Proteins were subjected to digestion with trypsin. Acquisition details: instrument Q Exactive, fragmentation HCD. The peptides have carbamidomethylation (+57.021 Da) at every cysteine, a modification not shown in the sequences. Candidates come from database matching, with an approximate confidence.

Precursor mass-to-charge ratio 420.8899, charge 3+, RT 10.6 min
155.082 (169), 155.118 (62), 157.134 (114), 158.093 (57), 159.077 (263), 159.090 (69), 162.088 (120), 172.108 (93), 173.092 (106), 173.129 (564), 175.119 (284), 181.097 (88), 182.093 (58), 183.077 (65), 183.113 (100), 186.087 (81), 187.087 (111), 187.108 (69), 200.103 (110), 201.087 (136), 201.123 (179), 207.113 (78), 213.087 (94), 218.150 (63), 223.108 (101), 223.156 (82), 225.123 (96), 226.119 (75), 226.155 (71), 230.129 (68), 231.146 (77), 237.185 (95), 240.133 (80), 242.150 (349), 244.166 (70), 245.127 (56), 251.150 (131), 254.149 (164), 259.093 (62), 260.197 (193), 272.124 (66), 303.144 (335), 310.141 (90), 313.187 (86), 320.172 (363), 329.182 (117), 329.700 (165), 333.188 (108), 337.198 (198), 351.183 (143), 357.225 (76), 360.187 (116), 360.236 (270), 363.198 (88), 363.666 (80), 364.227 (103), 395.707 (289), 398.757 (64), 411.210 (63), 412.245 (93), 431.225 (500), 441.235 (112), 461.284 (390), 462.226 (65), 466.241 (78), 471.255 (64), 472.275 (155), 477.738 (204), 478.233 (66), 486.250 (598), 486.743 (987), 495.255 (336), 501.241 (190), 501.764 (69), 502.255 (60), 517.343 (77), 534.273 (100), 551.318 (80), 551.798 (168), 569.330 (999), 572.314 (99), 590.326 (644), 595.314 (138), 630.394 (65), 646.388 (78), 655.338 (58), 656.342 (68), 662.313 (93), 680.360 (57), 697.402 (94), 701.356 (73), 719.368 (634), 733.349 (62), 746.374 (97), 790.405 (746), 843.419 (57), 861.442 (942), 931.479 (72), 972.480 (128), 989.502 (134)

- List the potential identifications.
  #1 ASLQAAEETGRK, 99%

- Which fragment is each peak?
  - 159.077: b2
- 172.108: y3-NH3^2+
- 173.092: int. AE-CO
- 173.129: int. SL-CO
- 183.077: int. AE-H2O
- 183.113: int. SL-H2O
- 200.103: int. QA
- 201.087: int. AE
- 201.123: int. SL
- 231.146: y4^2+
- 242.150: int. LQ
- 244.166: a3
- 254.149: b3-H2O
- 259.093: int. EE
- 272.124: int. AAE
- 313.187: int. LQA
- 329.182: int. SLQ
- 351.183: y6-H2O^2+
- 360.187: y6^2+
- 360.236: y3
- 395.707: y7^2+
- 431.225: y8^2+
- 461.284: y4
- 471.255: b5
- 486.250: y9-H2O^2+
- 486.743: y9-NH3^2+
- 495.255: y9^2+
- 551.798: y10^2+
- 572.314: y5-H2O
- 590.326: y5
- 595.314: y11^2+
- 701.356: y6-H2O
- 719.368: y6
- 790.405: y7
- 861.442: y8
- 972.480: y9-NH3
- 989.502: y9

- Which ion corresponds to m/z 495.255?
  m/z 495.255: y9^2+, the last 9 residues (QAAEETGRK), charge 2+.

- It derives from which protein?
  Protein arginine N-methyltransferase (LOC104235380, A0A1U7X981, Nicotiana sylvestris), residues 394 to 405 (other genes whose proteins hold it: 2).